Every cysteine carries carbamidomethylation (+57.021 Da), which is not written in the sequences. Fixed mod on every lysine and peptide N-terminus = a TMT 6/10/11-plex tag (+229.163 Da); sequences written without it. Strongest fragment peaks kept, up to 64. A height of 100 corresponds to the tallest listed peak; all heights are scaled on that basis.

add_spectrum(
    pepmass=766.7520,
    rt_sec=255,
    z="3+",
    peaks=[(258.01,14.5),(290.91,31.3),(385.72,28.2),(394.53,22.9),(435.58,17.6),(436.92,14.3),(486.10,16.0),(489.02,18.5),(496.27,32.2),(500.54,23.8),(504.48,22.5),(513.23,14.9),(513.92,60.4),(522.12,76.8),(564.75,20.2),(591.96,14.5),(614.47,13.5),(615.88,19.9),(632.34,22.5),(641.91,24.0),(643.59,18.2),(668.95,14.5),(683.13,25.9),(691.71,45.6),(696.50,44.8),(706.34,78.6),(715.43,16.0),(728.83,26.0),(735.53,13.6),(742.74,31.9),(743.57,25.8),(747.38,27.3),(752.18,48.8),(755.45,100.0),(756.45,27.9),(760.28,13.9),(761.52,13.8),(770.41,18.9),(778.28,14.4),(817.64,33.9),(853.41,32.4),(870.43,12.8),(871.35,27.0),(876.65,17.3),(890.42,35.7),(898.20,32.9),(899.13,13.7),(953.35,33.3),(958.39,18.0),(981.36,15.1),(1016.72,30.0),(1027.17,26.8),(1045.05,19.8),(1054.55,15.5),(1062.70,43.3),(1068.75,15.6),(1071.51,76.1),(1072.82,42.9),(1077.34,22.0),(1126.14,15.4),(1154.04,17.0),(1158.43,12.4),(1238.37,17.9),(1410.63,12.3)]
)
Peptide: RQQQQQQQQQQQQK
Estimated confidence: strong, 95%
Calculated mass: 2297.2354 Da | Error: -0.5 ppm | Explained intensity: 19% | Bond coverage: 4 of 13 | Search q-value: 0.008 | Protein: DENN domain-containing protein 4B (Dennd4b, Q3U1Y4) | Location: 895-908 | Neutral mass: 2297.234 Da | Residues the ladder does not order: R1-Q4, Q12-K14
Assignments:
706.34: b(9)^2+
513.92: b(2) or b(6)^2+
752.18: b(4)-H2O
898.20: b(5) or b(12)^2+
385.72: b(4)^2+
641.91: b(8)^2+ or b(3)
632.34: y(3)
486.10: a(2) or y(2)-H2O
760.28: y(4)
1410.63: b(9)

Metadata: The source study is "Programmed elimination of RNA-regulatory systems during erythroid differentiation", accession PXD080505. The study's record names Homo sapiens and Mus musculus. The study asks how the CTLH (GID) ubiquitin ligase complex, directed by YPEL5, eliminates RNA-regulatory proteins during late erythropoiesis. These runs are the 12 basic reversed-phase fractions of one TMT-multiplexed proteomics experiment on sorted blood reticulocytes, apparently comparing mice deficient in UBE2H or MAEA (CTLH pathway components) with controls. Recorded for this sample: material: sorted blood reticulocytes; method: TMT multiplexed, SPS-MS3 with FAIMS; fraction: BPRP fraction 11. Proteolysis: trypsin. Ion dissociation was performed by CID. Expect fragment mass errors of up to 0.5 m/z.